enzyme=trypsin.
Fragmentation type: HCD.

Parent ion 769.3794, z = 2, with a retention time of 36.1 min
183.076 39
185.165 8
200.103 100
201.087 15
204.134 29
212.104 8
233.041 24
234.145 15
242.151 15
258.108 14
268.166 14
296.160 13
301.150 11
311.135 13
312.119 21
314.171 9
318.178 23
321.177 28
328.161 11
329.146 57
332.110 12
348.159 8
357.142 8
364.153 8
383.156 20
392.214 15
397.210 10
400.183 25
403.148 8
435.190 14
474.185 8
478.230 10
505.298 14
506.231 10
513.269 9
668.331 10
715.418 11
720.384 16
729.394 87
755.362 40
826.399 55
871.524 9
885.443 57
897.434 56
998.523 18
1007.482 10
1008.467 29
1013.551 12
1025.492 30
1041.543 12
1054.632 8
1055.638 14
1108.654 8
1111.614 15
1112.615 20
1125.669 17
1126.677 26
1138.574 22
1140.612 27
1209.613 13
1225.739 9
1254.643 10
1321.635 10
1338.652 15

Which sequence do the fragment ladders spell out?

For the precursor at m/z 769.3794 in charge state 2+, the neutral mass is 1536.744 Da.

y series, read from the C-terminus, starting from water plus a proton (19.018):
y2 234.145: +215.127 = a gap that may be K + S (this step gives no order)
y3 321.177: +87.032 = S
y4 392.214: +71.037 = A
y5 505.298: +113.084 = L/I
y6 668.331: +163.033 = M(+31.99)
y7 755.362: +87.031 = S
y8 826.399: +71.037 = A
y9 897.434: +71.035 = A
y10 1025.492: +128.058 = Q
y11 1138.574: +113.082 = L/I
y12 1209.613: +71.039 = A
y13 1338.652: +129.039 = E
Beyond the last y ion, up to the whole peptide (MH+): 199.10 = a gap that may be A + Q (this step gives no order)

Start at 1.007 (a proton) and follow the b series from the N-terminus:
b2 200.103: +199.096 = a gap that may be A + Q (this step gives no order)
b3 329.146: +129.043 = E
b4 400.183: +71.037 = A
b5 513.269: +113.086 = L/I

From these steps alone: {199.096}EALQAASM[Dioxidation]LAS{215.127}. L is written for L/I.

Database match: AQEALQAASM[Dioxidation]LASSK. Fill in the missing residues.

199.096 Da is AQ, whose residues add up to 199.096.
215.127 Da is SK, whose residues add up to 215.127.
Whole peptide: calculated 1536.745 Da, measured 1536.744.

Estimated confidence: strong
Annotation: 200.103: b2, 329.146: b3, 897.434: y9, 826.399: y8, 755.362: y7, 183.076: b2-NH3, 1025.492: y10, 1008.467: y10-NH3, 321.177: y3, 400.183: b4, 1138.574: y11, 312.119: b3-NH3, 383.156: b4-NH3, 242.151: LQ internal, 1338.652: y13, 234.145: y2, 201.087: EA internal, 392.214: y4, 505.298: y5, 258.108: QE internal, 435.190: ASM[Dioxidation]L internal, 296.160: EAL-H2O internal, 311.135: b3-H2O, 1209.613: y12, 301.150: a3, 1321.635: y13-NH3, 668.331: y6, 1007.482: y10-H2O, 314.171: EAL internal, 513.269: b5, 348.159: M[Dioxidation]LA internal, 364.153: SM[Dioxidation]L internal